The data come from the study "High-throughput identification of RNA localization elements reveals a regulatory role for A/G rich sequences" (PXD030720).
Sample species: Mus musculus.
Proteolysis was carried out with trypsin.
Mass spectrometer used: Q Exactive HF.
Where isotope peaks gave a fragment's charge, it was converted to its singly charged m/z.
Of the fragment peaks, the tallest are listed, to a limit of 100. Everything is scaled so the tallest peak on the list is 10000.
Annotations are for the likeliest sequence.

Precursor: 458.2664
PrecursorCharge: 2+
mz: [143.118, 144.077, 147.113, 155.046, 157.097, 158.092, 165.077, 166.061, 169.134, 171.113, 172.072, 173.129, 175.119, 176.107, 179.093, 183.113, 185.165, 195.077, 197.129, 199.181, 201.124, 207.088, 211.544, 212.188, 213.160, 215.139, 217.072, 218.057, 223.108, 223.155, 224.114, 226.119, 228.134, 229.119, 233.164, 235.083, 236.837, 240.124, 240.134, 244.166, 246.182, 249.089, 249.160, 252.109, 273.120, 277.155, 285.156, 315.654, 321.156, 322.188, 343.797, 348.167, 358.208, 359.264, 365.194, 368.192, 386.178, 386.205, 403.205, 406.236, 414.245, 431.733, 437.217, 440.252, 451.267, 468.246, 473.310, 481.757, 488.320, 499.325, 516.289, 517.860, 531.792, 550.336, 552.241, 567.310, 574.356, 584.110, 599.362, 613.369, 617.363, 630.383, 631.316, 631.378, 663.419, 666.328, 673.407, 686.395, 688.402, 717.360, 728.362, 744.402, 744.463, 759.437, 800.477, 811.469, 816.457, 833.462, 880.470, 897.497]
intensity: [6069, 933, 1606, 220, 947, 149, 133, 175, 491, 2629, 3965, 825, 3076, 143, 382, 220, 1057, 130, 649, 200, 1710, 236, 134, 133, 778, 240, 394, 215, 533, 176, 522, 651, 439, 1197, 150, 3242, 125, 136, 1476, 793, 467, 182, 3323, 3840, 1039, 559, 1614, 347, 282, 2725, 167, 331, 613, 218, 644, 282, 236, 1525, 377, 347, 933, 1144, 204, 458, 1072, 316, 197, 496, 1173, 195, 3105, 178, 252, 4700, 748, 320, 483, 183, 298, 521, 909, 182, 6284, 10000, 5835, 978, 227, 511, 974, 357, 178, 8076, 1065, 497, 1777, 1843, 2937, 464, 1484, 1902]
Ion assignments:
y1 +K: 147.113
y2 +V: 246.182
y3 +L: 359.264
y4 +N: 473.310
y5 +T: 574.356
y6 +G: 631.378
y7 +I: 744.463
b2 +NG: 172.072
b3 +I: 285.156
y6-18: 613.369
b2-17: 155.046
a2: 144.077
Likeliest peptide: NGIGTNLVK
Confidence: very strong
Mods: none | Monoisotopic mass: 914.5185 Da | Mass error: -0.3 ppm | Matched intensity: 18% | Protein match: N-alpha-acetyltransferase 30 (Naa30, Q8CES0) | Position in protein: 298-306 | Species: Mus musculus | Order taken from the database: N1-G2